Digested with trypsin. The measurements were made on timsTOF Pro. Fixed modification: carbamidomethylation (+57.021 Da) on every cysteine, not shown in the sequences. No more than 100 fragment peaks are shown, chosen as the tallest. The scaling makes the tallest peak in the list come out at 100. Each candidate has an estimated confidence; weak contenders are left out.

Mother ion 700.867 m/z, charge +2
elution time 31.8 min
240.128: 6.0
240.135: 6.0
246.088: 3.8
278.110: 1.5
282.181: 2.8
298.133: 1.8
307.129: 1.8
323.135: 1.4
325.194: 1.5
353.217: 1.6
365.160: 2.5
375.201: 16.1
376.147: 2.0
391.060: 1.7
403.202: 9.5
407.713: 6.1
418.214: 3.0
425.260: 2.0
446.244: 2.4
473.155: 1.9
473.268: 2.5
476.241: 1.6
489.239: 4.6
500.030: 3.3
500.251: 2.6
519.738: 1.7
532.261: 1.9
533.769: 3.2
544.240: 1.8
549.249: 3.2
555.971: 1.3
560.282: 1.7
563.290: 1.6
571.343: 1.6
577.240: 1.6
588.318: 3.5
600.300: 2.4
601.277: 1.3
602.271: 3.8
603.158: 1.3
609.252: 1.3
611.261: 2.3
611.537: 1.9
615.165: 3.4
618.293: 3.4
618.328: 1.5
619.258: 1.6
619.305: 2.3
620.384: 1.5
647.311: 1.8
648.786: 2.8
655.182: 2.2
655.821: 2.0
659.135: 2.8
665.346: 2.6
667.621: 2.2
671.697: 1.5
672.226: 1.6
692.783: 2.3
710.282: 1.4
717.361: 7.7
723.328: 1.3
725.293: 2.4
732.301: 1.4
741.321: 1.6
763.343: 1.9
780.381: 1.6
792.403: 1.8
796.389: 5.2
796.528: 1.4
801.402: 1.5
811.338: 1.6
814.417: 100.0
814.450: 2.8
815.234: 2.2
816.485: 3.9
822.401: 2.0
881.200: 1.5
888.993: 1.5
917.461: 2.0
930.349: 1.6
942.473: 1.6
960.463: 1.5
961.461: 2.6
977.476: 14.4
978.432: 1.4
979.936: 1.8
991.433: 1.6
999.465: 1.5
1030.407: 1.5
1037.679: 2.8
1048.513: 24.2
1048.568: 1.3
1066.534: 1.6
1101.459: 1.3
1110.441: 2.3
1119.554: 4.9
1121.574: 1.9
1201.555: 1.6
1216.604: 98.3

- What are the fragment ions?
  - y7, 814.417
- y11, 1216.604
- y9, 1048.513
- y8, 977.476
- y6, 717.361
- y7^2, 407.713
- int(PAA), 240.135
- y10, 1119.554
- y8^2, 489.239
- y5, 618.293
- b3, 282.181
- int(PAAYP), 500.251
- y12^2, 665.346
- y10^2, 560.282
- b4, 353.217

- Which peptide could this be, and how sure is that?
    AIPAAYPVNSQNR: 99%

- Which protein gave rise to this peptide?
  Zona pellucida glycoprotein 3b (zp3b, A0A8C1PK79, Cyprinus carpio), residues 396 to 408.

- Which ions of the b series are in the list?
  b3 and b4.